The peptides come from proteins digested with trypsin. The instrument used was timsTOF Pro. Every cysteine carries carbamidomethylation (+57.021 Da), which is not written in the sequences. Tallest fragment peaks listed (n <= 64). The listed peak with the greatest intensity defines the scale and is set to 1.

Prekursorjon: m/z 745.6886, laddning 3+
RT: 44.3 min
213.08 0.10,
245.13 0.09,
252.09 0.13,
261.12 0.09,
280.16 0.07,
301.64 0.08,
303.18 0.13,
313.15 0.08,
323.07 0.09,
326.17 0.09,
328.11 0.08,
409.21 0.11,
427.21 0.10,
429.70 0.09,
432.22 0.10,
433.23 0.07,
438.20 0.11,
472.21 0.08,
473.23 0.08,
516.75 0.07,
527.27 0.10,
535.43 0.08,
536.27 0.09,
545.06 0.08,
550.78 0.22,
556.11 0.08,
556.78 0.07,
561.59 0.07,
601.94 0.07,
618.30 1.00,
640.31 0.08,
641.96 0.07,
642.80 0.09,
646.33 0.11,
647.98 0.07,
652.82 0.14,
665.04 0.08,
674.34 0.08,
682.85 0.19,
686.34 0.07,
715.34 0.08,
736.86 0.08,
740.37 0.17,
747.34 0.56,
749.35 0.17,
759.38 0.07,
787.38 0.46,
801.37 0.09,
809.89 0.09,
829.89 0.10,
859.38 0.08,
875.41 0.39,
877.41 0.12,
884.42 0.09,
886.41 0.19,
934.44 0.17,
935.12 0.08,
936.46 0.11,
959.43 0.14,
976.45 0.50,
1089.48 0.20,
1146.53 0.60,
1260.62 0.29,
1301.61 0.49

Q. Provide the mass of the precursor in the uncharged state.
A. 2234.044 Da, the result of (m/z minus 1.00728) times 3.

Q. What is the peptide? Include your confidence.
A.
1. YPHELFFPDLTQEWEQR (0.99)

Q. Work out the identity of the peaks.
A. 618.30 is y4, 1146.53 is b9, 747.34 is y5, 976.45 is y7, 1301.61 is y10, 787.38 is b6, 875.41 is y6, 934.44 is b7, 959.43 is y7-NH3, 303.18 is y2, 438.20 is y6 2+, 432.22 is y3, 326.17 is int PDL, 536.27 is y8-H2O 2+, 261.12 is b2, 642.80 is y10-NH3 2+, 245.13 is int FP, 640.31 is b5, 759.38 is a6

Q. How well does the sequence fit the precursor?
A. A theoretical m/z of 745.6884 puts the error at +0.3 ppm.

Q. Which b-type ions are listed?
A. b2, b5, b6, b7 and b9.

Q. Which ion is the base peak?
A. The annotation at m/z 618.30 is y4, which stands for the last 4 residues (WEQR), charge 1+.